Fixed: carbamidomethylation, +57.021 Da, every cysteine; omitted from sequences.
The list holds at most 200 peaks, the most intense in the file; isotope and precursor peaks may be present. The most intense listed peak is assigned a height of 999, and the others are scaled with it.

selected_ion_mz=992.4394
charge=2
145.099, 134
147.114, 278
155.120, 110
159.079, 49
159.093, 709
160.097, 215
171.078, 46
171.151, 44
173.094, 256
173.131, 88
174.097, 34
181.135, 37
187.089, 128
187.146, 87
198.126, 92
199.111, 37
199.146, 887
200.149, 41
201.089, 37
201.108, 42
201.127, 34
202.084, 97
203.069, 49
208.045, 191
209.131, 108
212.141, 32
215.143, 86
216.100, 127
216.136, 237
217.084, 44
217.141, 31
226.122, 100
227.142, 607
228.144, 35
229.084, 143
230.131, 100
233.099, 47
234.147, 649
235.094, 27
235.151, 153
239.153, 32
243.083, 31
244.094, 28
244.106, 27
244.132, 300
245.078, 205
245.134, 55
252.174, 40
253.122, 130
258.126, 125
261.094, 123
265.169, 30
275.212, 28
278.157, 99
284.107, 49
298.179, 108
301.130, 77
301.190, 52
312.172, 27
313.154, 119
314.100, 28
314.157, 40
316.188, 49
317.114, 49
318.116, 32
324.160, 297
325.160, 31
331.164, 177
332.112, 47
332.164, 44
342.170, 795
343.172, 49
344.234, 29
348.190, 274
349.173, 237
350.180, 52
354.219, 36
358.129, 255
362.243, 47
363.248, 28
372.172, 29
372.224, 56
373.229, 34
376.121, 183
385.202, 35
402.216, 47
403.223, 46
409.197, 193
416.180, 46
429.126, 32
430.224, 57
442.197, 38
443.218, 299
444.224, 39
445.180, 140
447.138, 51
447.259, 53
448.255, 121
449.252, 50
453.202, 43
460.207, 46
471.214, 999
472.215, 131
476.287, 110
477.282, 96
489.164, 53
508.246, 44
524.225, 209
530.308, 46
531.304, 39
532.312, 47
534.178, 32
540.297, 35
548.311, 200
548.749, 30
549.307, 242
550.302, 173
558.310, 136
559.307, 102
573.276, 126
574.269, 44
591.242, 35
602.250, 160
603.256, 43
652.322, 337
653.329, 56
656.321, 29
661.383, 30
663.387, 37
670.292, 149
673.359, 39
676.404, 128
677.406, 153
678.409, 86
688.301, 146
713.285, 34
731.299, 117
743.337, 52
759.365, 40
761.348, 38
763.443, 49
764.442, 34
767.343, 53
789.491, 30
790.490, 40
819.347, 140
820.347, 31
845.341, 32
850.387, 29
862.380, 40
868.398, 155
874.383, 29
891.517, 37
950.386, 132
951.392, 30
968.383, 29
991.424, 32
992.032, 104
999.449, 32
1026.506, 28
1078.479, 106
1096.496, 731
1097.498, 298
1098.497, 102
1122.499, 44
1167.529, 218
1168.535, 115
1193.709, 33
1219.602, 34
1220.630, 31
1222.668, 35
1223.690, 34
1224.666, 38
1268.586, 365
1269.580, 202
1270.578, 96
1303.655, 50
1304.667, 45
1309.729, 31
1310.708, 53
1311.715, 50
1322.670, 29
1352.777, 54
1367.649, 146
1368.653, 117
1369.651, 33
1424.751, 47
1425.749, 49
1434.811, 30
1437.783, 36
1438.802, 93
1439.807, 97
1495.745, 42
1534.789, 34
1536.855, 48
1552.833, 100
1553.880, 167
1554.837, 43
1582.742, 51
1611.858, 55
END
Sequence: [Acetyl]-DEDSKVTAPMTDKDMMK
Reliability: 98%
Other possibilities: none found
Modified residues: acetylation on the N-terminus
Error: +0.4 ppm
Intensity explained: 19%
Order not shown by the fragments: D1-S4
What each peak is:
y(1)+: 147.114
y(2)+: 278.157
y(3)+: 409.197
y(4)+: 524.225
y(9)++: 548.749
y(5)+: 652.322
y(5)+ iso1: 653.329
y(6)+: 767.343
y(7)-H2O+: 850.387
y(7)+: 868.398
y(8)+: 999.449
y(9)-H2O+: 1078.479
y(9)+: 1096.496
y(9)+ iso1: 1097.498
y(9)+ iso2: 1098.497
y(10)+: 1167.529
y(10)+ iso1: 1168.535
y(11)+: 1268.586
y(11)+ iso1: 1269.580
y(11)+ iso2: 1270.578
y(12)+: 1367.649
y(12)+ iso1: 1368.653
y(12)+ iso2: 1369.651
y(13)+: 1495.745

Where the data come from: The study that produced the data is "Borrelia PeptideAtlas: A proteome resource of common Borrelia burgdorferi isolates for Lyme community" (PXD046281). This sample is of Borreliella burgdorferi origin. Sample conditions: strain: B31; time: stationary phase; method: Q Exactive.